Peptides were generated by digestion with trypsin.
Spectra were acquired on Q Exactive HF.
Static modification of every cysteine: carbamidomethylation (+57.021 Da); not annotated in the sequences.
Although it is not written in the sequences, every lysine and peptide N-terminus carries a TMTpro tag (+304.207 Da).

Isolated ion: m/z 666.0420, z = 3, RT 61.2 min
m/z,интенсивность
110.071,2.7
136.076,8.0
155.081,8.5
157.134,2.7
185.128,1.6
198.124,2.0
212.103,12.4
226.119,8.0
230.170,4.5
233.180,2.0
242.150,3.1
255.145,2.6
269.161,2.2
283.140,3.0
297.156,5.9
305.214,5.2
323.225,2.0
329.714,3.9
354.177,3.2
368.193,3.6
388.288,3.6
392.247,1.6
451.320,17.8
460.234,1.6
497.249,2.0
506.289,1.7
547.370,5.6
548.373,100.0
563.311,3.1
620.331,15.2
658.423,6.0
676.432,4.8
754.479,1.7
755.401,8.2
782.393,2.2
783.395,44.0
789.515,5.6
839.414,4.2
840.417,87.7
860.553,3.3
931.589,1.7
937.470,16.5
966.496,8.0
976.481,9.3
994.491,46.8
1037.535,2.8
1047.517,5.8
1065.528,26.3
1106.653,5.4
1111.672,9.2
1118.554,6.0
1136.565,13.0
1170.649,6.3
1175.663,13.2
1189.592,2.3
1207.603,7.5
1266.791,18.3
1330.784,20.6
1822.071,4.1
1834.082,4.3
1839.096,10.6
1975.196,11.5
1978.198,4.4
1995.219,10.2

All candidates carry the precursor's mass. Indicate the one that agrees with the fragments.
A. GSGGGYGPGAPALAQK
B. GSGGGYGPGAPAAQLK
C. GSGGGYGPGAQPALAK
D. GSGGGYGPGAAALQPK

Answer: D
Matched b and y ions: 10 for A, 10 for B, 10 for C and 16 for D.

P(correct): 98%
Explained peaks:
- y1, 451.320
- y2, 548.373
- y3, 676.432
- y4, 789.515
- y5, 860.553
- y6, 931.589
- b3, 506.289
- b4, 563.311
- b5, 620.331
- b6, 783.395
- b7, 840.417
- b8, 937.470
- b9, 994.491
- b10, 1065.528
- b11, 1136.565
- b12, 1207.603
- y3-H2O, 658.423
- b9-H2O, 976.481
- b10-H2O, 1047.517
- b11-H2O, 1118.554
- b12-H2O, 1189.592
- a6, 755.401
- a9, 966.496
- a10, 1037.535
- internal GP, 155.081
- internal AL-CO, 157.134
- internal AL, 185.128
- internal QP-CO, 198.124
- internal GPG, 212.103
- internal QP, 226.119
- internal LQ, 242.150
- internal GPGA, 283.140
- internal PGAA, 297.156
- internal PGAAA, 368.193
- imm. Y, 136.076
- intact tag, 305.214